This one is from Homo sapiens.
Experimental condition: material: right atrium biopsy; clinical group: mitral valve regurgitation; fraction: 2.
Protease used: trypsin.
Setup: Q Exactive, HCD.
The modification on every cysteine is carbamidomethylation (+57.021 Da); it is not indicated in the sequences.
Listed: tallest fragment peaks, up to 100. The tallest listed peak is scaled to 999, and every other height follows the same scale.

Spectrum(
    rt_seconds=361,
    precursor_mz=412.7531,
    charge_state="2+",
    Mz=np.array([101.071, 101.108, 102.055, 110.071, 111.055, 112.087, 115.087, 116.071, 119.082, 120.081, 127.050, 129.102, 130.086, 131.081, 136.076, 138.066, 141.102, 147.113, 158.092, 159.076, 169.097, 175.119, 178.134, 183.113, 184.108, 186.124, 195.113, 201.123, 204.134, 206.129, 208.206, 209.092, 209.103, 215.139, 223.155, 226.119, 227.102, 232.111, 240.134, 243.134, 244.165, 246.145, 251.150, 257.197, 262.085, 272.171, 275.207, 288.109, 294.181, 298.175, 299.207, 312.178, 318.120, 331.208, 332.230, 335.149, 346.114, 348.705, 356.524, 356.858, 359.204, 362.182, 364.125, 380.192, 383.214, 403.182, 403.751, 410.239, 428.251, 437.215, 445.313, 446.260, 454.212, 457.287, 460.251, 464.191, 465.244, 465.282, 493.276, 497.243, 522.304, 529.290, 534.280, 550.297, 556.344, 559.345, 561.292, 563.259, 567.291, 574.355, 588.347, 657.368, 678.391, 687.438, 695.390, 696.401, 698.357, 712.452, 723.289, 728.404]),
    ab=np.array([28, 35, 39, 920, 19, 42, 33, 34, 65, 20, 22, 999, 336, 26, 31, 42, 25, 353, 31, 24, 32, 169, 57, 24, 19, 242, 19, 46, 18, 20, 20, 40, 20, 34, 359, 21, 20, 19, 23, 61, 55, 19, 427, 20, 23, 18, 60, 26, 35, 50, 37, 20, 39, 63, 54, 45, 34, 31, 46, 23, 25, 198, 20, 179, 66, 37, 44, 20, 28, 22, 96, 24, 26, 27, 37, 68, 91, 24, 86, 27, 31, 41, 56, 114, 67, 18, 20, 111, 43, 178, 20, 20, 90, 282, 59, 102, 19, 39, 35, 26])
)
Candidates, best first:
* HLELGKK (99%)
Precursor mass error: +0.1 ppm
Share of listed intensity explained: 67%
Cleavages seen: 6 of 6
Species: Homo sapiens
Assignments: 101.108 (immonium K) | 102.055 (immonium E) | 110.071 (immonium H) | 129.102 (y1-H2O+) | 130.086 (y1-NH3+) | 147.113 (y1+) | 186.124 (GK internal) | 215.139 (LE-CO internal) | 223.155 (a2+) | 243.134 (LE internal) | 251.150 (b2+) | 257.197 (y2-H2O+) | 275.207 (y2+) | 299.207 (LGK internal) | 332.230 (y3+) | 362.182 (b3-H2O+) | 380.192 (b3+) | 403.751 (prec-H2O++) | 428.251 (ELGK internal) | 445.313 (y4+) | 465.282 (a4+) | 493.276 (b4+) | 522.304 (a5+) | 550.297 (b5+) | 556.344 (y5-H2O+) | 574.355 (y5+) | 678.391 (b6+) | 687.438 (y6+)